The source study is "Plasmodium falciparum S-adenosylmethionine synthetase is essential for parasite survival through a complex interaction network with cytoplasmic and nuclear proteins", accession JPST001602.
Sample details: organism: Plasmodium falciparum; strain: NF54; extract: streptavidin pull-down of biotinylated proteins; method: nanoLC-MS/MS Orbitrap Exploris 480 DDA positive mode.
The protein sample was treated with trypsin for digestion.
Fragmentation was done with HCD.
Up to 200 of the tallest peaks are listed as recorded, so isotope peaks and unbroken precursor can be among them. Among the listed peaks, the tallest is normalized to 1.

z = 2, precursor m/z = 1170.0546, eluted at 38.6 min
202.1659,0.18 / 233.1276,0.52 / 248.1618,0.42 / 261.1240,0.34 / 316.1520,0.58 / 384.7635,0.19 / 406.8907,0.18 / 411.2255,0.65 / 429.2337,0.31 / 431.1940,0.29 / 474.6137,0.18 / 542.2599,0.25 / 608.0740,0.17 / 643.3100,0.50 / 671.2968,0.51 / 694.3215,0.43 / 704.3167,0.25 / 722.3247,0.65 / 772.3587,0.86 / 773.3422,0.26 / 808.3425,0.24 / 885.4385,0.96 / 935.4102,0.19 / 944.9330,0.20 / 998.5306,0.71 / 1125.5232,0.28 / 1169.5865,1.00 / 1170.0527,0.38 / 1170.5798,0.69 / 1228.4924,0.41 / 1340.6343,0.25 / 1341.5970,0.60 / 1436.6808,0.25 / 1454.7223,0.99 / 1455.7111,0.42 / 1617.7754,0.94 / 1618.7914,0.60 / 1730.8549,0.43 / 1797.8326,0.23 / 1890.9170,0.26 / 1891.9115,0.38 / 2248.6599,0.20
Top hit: YPSTC[+57.0215]LYNDNIIIETMYTK
Confidence: secure
Modifications: carbamidomethylation on C5; Precursor mass error: +3.6 ppm; Explained intensity: 67%; Backbone bonds with an ion: 13 of 18; Neutral mass: 2338.095 Da; Residues the ladder does not order: Y1-P2, S3-T4, N8-N10, T18-K19
Labelled peaks: a2 (233.1276); y2 (248.1618); b2 (261.1240); y3 (411.2255); b4-H2O (431.1940); y4 (542.2599); y5 (643.3100); a6 (694.3215); b6-H2O (704.3167); b6 (722.3247); y6 (772.3587); y7 (885.4385); y8 (998.5306); p^2+ (1170.0527); b10 (1228.4924); b11 (1341.5970); y12-H2O (1436.6808); y12 (1454.7223); y13 (1617.7754); y13 isotope (1618.7914); y14 (1730.8549); b15 (1797.8326); y15 (1890.9170); y15 isotope (1891.9115)